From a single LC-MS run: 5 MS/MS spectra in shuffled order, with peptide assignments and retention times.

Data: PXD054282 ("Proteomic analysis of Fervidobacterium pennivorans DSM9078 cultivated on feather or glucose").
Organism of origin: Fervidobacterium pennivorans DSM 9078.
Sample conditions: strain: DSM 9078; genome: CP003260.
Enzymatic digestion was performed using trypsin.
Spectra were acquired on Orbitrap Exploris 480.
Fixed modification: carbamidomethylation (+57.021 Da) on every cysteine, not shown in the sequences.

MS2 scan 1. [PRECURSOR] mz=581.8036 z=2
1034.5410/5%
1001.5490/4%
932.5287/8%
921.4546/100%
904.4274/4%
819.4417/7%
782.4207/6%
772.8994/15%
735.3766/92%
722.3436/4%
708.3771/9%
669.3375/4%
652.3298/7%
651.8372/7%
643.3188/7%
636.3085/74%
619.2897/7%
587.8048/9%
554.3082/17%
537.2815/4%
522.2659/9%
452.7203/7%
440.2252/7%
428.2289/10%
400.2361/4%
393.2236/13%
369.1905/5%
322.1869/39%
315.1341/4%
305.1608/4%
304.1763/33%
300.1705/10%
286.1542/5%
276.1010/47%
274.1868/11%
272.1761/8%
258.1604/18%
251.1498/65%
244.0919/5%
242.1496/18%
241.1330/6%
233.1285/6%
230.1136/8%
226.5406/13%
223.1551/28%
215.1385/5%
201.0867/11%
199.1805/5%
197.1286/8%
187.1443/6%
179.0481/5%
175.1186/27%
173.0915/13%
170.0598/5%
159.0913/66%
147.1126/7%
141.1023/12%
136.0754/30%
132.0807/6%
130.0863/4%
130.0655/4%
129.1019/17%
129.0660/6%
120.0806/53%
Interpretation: GAIWVNEAFR 0.99
Ion assignments: 120.0806 is F immonium, 129.0660 is b2, 159.0913 is W immonium, 173.0915 is int(EA-CO), 175.1186 is y1, 201.0867 is int(EA), 242.1496 is b3, 244.0919 is int(NE), 258.1604 is int(WV-CO), 272.1761 is int(IW-CO), 286.1542 is int(WV), 300.1705 is int(IW), 304.1763 is y2-H2O, 305.1608 is y2-NH3, 322.1869 is y2, 393.2236 is y3, 400.2361 is a4, 428.2289 is b4, 452.7203 is y7-NH3++, 522.2659 is y4, 636.3085 is y5, 735.3766 is y6, 904.4274 is y7-NH3, 921.4546 is y7, 1034.5410 is y8
Retention time: 69.2 min

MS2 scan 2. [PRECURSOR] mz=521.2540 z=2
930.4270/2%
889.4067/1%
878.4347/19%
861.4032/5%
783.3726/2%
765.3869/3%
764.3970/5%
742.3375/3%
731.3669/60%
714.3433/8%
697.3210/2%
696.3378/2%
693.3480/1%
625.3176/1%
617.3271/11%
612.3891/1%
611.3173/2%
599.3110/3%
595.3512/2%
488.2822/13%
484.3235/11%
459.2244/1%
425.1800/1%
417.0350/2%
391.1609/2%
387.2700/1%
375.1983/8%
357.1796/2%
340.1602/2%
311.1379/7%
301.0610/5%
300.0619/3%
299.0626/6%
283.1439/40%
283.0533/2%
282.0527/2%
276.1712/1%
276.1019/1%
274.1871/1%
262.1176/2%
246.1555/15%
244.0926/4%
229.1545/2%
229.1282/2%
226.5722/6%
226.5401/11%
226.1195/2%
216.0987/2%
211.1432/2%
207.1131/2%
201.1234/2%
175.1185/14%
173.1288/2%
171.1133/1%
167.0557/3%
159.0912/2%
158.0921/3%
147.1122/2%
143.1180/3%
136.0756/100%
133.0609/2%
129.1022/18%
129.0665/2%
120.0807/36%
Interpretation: YFNELEAR 0.99
Ion assignments: 120.0807 is F immonium, 136.0756 is Y immonium, 158.0921 is y1-NH3, 175.1185 is y1, 216.0987 is int(NE-CO), 229.1282 is y2-NH3, 244.0926 is int(NE), 246.1555 is y2, 262.1176 is int(FN), 283.1439 is a2, 311.1379 is b2, 357.1796 is y6-H2O++, 375.1983 is y3, 391.1609 is int(FNE), 425.1800 is b3, 488.2822 is y4, 599.3110 is y5-H2O, 617.3271 is y5, 714.3433 is y6-NH3, 731.3669 is y6, 861.4032 is y7-NH3, 878.4347 is y7
Retention time: 44.2 min

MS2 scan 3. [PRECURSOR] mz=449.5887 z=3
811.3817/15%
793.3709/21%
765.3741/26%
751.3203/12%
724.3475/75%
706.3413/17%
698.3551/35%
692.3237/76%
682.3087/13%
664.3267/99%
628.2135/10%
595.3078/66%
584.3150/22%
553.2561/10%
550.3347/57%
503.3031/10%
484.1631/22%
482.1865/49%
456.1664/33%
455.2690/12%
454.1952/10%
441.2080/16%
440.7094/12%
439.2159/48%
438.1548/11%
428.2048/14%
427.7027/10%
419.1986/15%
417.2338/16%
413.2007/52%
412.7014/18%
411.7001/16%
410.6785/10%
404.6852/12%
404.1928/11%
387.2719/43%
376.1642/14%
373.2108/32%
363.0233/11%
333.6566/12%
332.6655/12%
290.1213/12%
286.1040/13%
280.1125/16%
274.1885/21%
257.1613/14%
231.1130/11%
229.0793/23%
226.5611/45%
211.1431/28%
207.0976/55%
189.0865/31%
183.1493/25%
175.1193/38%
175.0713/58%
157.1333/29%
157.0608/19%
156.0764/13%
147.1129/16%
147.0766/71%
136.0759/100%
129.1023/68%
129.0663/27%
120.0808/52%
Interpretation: ARINENVYIVR 0.99
Ion assignments: 136.0759 is Y immonium, 175.1193 is y1, 257.1613 is y2-NH3, 274.1885 is y2, 387.2719 is y3, 455.2690 is b4, 550.3347 is y4, 584.3150 is b5, 698.3551 is b6
Retention time: 38.0 min

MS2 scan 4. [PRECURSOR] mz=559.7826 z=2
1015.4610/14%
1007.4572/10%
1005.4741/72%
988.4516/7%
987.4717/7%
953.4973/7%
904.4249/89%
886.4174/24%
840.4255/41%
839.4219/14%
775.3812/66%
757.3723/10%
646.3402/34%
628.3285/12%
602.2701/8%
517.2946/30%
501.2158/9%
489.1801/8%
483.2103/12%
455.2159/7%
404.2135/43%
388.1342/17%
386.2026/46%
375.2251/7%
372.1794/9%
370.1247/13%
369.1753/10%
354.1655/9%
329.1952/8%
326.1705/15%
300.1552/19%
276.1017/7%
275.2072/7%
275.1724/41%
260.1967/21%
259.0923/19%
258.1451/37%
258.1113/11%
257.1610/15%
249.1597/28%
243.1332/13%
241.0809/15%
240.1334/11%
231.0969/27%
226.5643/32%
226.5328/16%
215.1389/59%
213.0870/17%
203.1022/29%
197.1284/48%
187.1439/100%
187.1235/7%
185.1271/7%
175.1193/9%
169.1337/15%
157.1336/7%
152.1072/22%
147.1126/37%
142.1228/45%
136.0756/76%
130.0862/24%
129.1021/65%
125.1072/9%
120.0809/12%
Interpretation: LTEEEIEQK 0.99
Ion assignments: 129.1021 is y1-H2O, 130.0862 is y1-NH3, 147.1126 is y1, 187.1439 is a2, 197.1284 is b2-H2O, 203.1022 is int(TE-CO), 213.0870 is int(TE-H2O), 215.1389 is b2, 231.0969 is int(TE), 241.0809 is int(EE-H2O), 243.1332 is int(EI), 257.1610 is y2-H2O, 258.1451 is y2-NH3, 259.0923 is int(EE), 275.1724 is y2, 326.1705 is b3-H2O, 354.1655 is int(EEI-H2O), 370.1247 is int(EEE-H2O), 372.1794 is int(EEI), 386.2026 is y3-H2O, 388.1342 is int(EEE), 404.2135 is y3, 455.2159 is b4-H2O, 489.1801 is int(TEEE), 501.2158 is int(EEEI), 517.2946 is y4, 602.2701 is b5, 628.3285 is y5-H2O, 646.3402 is y5, 757.3723 is y6-H2O, 775.3812 is y6, 886.4174 is y7-H2O, 904.4249 is y7, 988.4516 is y8-NH3, 1005.4741 is y8
Retention time: 25.8 min

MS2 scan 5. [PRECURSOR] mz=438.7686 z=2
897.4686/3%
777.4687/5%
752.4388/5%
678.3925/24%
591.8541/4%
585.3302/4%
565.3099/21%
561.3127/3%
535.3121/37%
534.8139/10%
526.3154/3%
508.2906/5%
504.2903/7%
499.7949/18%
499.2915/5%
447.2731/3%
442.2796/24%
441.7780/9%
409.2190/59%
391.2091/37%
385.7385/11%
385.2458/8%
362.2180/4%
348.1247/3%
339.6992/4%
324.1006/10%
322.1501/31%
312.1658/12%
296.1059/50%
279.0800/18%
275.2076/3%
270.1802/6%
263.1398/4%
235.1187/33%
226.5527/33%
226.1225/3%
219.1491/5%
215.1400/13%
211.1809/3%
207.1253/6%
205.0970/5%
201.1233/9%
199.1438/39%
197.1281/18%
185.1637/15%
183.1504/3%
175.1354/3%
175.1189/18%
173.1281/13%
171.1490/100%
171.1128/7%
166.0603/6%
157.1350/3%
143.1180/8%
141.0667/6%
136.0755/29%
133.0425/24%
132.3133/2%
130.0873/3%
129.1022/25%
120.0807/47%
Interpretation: VVIGVPHGV 0.99
Ion assignments: 171.1490 is a2, 199.1438 is b2, 270.1802 is int(VIG), 312.1658 is y3, 339.6992 is y7++, 391.2091 is y4-H2O, 409.2190 is y4, 508.2906 is y5, 565.3099 is y6, 678.3925 is y7, 777.4687 is y8
Retention time: 53.8 min